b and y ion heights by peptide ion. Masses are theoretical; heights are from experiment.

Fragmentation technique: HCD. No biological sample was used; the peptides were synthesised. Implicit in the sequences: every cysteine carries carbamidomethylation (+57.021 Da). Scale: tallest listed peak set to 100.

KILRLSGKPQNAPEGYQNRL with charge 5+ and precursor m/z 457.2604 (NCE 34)
132.102 6 y1
242.186 6 b2
265.656 3 y4²⁺
288.203 7 y2
347.188 4 y5²⁺
384.758 1 b7²⁺
402.246 66 y3
412.591 3 b11³⁺
436.270 33 b12³⁺
448.806 1 b8²⁺
468.621 14 b13³⁺
511.371 1 b4
511.635 5 b14³⁺
530.305 100 y4
530.642 9 b15³⁺
561.361 4 b10²⁺
618.383 3 b11²⁺
653.901 20 b12²⁺
693.368 5 y5
702.428 2 b13²⁺
711.488 1 b6
750.389 8 y6
766.949 3 b14²⁺
768.509 3 b7
795.460 8 b15²⁺
896.604 3 b8

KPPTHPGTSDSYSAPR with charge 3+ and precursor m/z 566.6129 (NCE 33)
175.119 15 y1
226.155 10 b2
272.172 8 y2
430.241 25 y4
561.314 16 b5
569.262 34 y11²⁺
593.304 14 y5
680.336 23 y6
688.315 9 y13²⁺
736.842 39 y14²⁺
785.368 100 y15²⁺
795.363 9 y7
882.395 14 y8
1040.464 12 y10
1137.517 24 y11

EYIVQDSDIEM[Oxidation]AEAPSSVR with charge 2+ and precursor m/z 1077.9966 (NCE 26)
175.119 9 y1
274.187 3 y2
293.113 53 b2
361.219 6 y3
406.197 50 b3
448.251 2 y4
505.266 12 b4
545.304 100 y5
616.341 53 y6
633.324 5 b5
745.384 20 y7
748.351 4 b6
816.421 21 y8
825.867 8 y15²⁺
835.383 2 b7
875.402 6 y16²⁺
931.944 2 y17²⁺
950.410 10 b8
963.456 17 y9
1063.494 6 b9
1092.499 41 y10
1192.537 3 b10
1205.583 14 y11
1320.610 12 y12
1339.572 3 b11
1407.642 20 y13
1410.609 2 b12
1522.669 40 y14
1539.652 3 b13
1610.689 3 b14
1650.728 24 y15
1749.796 11 y16

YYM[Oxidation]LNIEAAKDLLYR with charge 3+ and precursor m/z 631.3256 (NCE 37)
175.119 38 y1
327.134 15 b2
338.182 20 y2
404.240 5 y6²⁺
451.266 17 y3
474.169 10 b3
475.277 10 y8²⁺
539.798 16 y9²⁺
564.350 63 y4
596.340 13 y10²⁺
653.362 30 y11²⁺
679.377 93 y5
701.296 5 b5
709.904 23 y12²⁺
783.421 18 y13²⁺
807.472 44 y6
814.380 4 b6
878.509 53 y7
949.547 91 y8
1078.589 100 y9
1191.673 32 y10
1305.716 23 y11
1418.800 8 y12

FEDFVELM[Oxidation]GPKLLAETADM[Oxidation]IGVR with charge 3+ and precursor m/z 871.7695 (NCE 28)
175.119 27 y1
274.187 11 y2
277.118 63 b2
392.145 76 b3
539.214 15 b4
591.328 16 y5
638.282 32 b5
706.355 33 y6
777.392 56 y7
793.932 22 y15²⁺
867.450 42 y16²⁺
878.440 24 y8
923.992 40 y17²⁺
988.513 84 y18²⁺
1038.047 55 y19²⁺
1078.520 30 y10
1111.582 36 y20²⁺
1169.095 100 y21²⁺
1233.616 24 y22²⁺

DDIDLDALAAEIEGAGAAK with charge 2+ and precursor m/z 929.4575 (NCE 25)
147.113 2 y1
218.150 4 y2
231.061 6 b2
289.187 4 y3
344.145 15 b3
346.208 13 y4
417.246 4 y5
459.172 33 b4
474.267 19 y6
572.256 16 b5
603.310 17 y7
687.283 11 b6
716.394 18 y8
758.320 35 b7
845.436 33 y9
871.404 24 b8
916.473 76 y10
942.441 21 b9
987.511 100 y11
1013.479 8 b10
1100.595 44 y12
1142.521 6 b11
1171.632 31 y13
1255.605 2 b12
1286.659 44 y14
1384.648 1 b13
1399.743 10 y15
1441.669 1 b14
1512.706 1 b15
1514.770 13 y16
1569.728 1 b16

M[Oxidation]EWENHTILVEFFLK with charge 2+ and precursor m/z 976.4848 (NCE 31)
147.113 100 y1
260.197 95 y2
277.085 39 b2
407.265 60 y3
463.165 23 b3
554.334 50 y4
585.766 68 b9²⁺
635.300 37 b10²⁺
683.376 38 y5
699.822 34 b11²⁺
782.445 41 y6
838.446 49 y13²⁺
895.529 49 y7
1008.613 39 y8
1057.441 66 b8
1109.661 44 y9
1170.525 52 b9
1246.719 45 y10
1269.593 36 b10
1398.636 48 b11
1545.704 36 b12

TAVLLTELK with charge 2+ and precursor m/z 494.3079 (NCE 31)
147.113 10 y1
173.092 100 b2
260.197 22 y2
272.160 36 b3
385.245 5 b4
389.239 8 y3
490.287 37 y4
603.371 69 y5
716.455 91 y6
815.524 84 y7
886.561 10 y8

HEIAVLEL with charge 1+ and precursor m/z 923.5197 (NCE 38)
267.109 100 b2
380.193 45 b3
451.230 47 b4
550.298 16 b5
663.382 2 b6

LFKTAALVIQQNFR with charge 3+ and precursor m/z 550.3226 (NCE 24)
175.119 5 y1
261.160 3 b2
322.187 5 y2
346.677 11 y5²⁺
373.234 8 b7²⁺
403.219 27 y6²⁺
422.768 13 b8²⁺
436.230 19 y3
452.754 3 y7²⁺
479.310 2 b9²⁺
543.340 2 b10²⁺
564.289 56 y4
632.377 14 b6
692.347 100 y5
694.904 5 y12²⁺
745.461 59 b7
805.432 60 y6
844.529 76 b8
904.500 8 y7
957.613 11 b9

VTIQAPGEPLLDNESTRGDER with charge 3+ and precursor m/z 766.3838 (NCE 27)
175.119 1 y1
201.123 6 b2
304.162 12 y2
442.266 3 b4
513.303 5 b5
532.242 2 y9²⁺
751.366 11 y13²⁺
815.887 2 y14²⁺
844.398 5 y15²⁺
892.924 100 y16²⁺
928.443 35 y17²⁺
992.472 15 y18²⁺
1049.014 6 y19²⁺
1063.476 2 y9
1099.538 2 y20²⁺